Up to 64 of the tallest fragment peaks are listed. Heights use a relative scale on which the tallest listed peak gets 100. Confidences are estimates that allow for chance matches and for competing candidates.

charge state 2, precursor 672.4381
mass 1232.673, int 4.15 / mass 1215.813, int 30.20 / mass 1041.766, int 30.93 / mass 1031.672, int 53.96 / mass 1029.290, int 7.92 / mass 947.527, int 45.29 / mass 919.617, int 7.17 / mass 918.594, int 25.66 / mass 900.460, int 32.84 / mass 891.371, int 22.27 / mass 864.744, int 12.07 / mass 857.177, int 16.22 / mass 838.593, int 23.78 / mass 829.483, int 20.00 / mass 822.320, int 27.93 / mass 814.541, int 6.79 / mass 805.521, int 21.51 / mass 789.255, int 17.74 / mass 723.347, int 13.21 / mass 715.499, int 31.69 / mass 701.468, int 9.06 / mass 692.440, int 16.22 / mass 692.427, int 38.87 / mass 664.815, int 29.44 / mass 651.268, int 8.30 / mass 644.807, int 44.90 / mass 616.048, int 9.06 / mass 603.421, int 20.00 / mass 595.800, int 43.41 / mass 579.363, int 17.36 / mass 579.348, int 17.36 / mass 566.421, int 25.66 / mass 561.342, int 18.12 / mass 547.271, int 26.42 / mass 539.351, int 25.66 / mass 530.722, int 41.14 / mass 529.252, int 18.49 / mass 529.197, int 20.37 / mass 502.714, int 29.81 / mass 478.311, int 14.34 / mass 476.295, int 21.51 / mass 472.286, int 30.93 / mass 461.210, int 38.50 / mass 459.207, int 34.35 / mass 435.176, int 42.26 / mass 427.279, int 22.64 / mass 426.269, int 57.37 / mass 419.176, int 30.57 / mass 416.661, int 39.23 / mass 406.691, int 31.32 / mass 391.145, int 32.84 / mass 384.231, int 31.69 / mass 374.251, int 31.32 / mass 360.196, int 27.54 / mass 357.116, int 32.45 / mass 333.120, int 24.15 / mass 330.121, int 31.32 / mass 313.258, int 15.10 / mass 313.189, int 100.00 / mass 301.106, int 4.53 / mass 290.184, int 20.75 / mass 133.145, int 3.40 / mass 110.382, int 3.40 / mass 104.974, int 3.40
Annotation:
478.311: y4
579.348: y5 +T
692.440: y6 +L
805.521: y7 +L
918.594: y8 +L
1031.672: y9 +L
1215.813: y11 +AL
313.189: b3 +(cam)-AAL
426.269: b4 +L
539.351: b5 +L
561.342: y5-H2O
Assignment: (cam)-AALLLLLTFLAK
ID confidence: fairly confident, 85%
Chemical formula: C66H114N14O15
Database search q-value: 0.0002
Protein: Importin-4 (IPO4, Q8TEX9)
Protein positions: 1042-1053
Residues the ladder does not order: A2-L3, F9-K12

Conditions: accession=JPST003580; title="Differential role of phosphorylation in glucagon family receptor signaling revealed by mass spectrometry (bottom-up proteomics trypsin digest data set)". The specimen is from Homo sapiens. Conditions of this sample: strain: FreeStyle 293-F; material: cells; treatment: vehicle (DMSO); time: 10 min. The protease here was trypsin.